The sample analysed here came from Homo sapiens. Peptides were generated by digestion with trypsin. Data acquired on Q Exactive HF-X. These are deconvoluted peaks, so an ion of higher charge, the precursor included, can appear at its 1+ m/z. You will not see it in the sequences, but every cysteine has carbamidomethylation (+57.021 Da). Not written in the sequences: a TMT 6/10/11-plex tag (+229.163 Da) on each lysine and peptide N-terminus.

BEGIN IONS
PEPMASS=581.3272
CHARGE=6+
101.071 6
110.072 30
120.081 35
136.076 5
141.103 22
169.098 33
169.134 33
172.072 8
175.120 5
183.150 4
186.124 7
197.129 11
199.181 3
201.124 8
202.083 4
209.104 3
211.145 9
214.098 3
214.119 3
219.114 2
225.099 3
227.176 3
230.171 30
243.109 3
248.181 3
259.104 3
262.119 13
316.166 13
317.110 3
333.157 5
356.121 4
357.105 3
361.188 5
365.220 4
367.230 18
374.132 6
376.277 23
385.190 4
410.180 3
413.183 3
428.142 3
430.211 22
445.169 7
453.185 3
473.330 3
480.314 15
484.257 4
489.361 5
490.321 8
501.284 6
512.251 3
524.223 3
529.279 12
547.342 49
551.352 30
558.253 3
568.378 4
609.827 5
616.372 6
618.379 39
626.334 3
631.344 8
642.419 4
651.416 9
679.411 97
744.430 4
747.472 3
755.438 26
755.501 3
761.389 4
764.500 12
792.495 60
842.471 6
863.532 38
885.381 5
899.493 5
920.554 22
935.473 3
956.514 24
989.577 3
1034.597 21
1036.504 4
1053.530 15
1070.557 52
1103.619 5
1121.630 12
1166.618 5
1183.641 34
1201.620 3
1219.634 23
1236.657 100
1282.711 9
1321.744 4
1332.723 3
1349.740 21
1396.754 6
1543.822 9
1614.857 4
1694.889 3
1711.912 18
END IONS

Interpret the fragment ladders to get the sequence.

The uncharged mass of the precursor at m/z 581.3272 (6+) is 3481.920 Da.

From a start of water plus a proton (19.018), the y ions read from the C-terminal end:
y1 376.277: +357.259 = K(+229.16)
y2 490.321: +114.044 = N
y3 547.342: +57.021 = G
y4 618.379: +71.037 = A
y5 755.438: +137.059 = H
y6 842.471: +87.033 = S
y7 899.493: +57.022 = G
y8 956.514: +57.021 = G
y9 1070.557: +114.043 = N
y10 1183.641: +113.084 = L/I
y11 1282.711: +99.070 = V
y12 1396.754: +114.043 = N
y13 1543.822: +147.068 = F
y14 1614.857: +71.035 = A
y15 1711.912: +97.055 = P
From the end of the y ladder to the whole peptide (MH+): 1771.01 = an open gap

b ladder, read from the N-terminal end, beginning with a proton (1.007):
b1 367.230: +366.223 = H with the terminal +229.16
b2 480.314: +113.084 = L/I
b3 551.352: +71.038 = A
b4 679.411: +128.059 = Q
b5 792.495: +113.084 = L/I
b6 863.532: +71.037 = A
b7 920.554: +57.022 = G
b8 1034.597: +114.043 = N
b9 1121.630: +87.033 = S
b10 1236.657: +115.027 = D
b11 1349.740: +113.083 = L/I

The complement of y 1711.912 lies 422.28 from b 1349.740: an open gap

Partial sequence: HLAQLAGNSDL<422.28>PAFNVLNGGSHAGNK. Mass does not tell L from I, so L stands for either.

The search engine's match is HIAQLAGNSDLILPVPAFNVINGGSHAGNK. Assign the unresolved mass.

- ILPV: calculated 422.289, observed 422.28
Peptide mass: 3481.920 Da (calculated).

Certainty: secure, 99%
Peak assignments: immonium Q = 101.07, immonium H = 110.07, immonium F = 120.08, int PA-28 = 141.10, int PA = 169.10, int PV-28 = 169.13, int GN = 172.07, int LP-28 = 183.15, int NV-28 = 186.12, int PV = 197.13, int LI-28 = 199.18, int NS = 202.08, int HA = 209.10, int LP = 211.15, int NV = 214.12, int AF = 219.11, int SH = 225.10, int LI = 227.18, intact tag = 230.17, int AGN = 243.11, int GNS = 259.10, int FN = 262.12, int PAF = 316.17, int NSD = 317.11, int AFN = 333.16, int FNV = 361.19, int PVPA = 365.22, b(1) = 367.23, int GNSD = 374.13, y(1) = 376.28, int PAFN = 430.21, b(2) = 480.31, y(2) = 490.32, int PAFNV = 529.28, y(3) = 547.34, b(3) = 551.35, b(10)-18(2+) = 609.83, y(4) = 618.38, int PVPAFN = 626.33, a(4) = 651.42, b(4) = 679.41, y(5) = 755.44, a(5) = 764.50, b(5) = 792.50, y(6) = 842.47, b(6) = 863.53, y(7) = 899.49, b(7) = 920.55, y(8) = 956.51, b(8) = 1034.60, y(9)-17 = 1053.53, y(9) = 1070.56, b(9)-18 = 1103.62, b(9) = 1121.63, y(10)-17 = 1166.62, y(10) = 1183.64, b(10)-17 = 1219.63, b(10) = 1236.66, y(11) = 1282.71, a(11) = 1321.74, b(11)-17 = 1332.72, b(11) = 1349.74, y(12) = 1396.75, y(13) = 1543.82, y(14) = 1614.86, y(15)-17 = 1694.89, y(15) = 1711.91